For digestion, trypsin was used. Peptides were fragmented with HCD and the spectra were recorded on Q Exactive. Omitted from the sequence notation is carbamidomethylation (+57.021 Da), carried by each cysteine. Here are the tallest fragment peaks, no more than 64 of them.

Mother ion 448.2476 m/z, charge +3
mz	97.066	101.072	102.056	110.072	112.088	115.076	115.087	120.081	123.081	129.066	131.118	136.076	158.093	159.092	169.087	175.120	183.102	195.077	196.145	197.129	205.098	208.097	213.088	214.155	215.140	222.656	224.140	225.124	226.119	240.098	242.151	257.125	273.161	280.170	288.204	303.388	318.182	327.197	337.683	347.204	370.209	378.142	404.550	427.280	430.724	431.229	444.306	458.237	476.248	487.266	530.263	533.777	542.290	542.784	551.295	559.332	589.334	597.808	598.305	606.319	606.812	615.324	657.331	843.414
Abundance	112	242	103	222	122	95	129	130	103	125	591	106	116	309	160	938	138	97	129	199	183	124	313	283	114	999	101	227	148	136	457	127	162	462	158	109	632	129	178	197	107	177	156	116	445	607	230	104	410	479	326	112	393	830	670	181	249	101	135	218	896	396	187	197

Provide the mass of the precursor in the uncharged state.
In daltons, 1341.721, from (m/z − 1.00728) × 3.

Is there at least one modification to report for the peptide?
No modification to report.

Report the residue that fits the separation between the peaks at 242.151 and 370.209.
Measured gap 128.058 versus residue mass 128.059: a match to glutamine (Q).

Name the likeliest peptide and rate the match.
IQQLWDDIRR, 0.99

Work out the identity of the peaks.
y1 (175.120), y3 (444.306), y3++ (222.656), y4 (559.332), y4++ (280.170), y5++ (337.683), y6++ (430.724), y7++ (487.266), y8++ (551.295), y9++ (615.324), b2 (242.151), b3 (370.209), y1-NH3 (158.093), y3-NH3 (427.280), y5-NH3 (657.331), y6-NH3 (843.414), y8-H2O++ (542.290), y8-NH3++ (542.784), y9-H2O++ (606.319), y9-NH3++ (606.812), b2-H2O (224.140), b2-NH3 (225.124), a2 (214.155), int(QQ) (257.125), imm(Q) (101.072), imm(R-NH3) (112.088), imm(W) (159.092)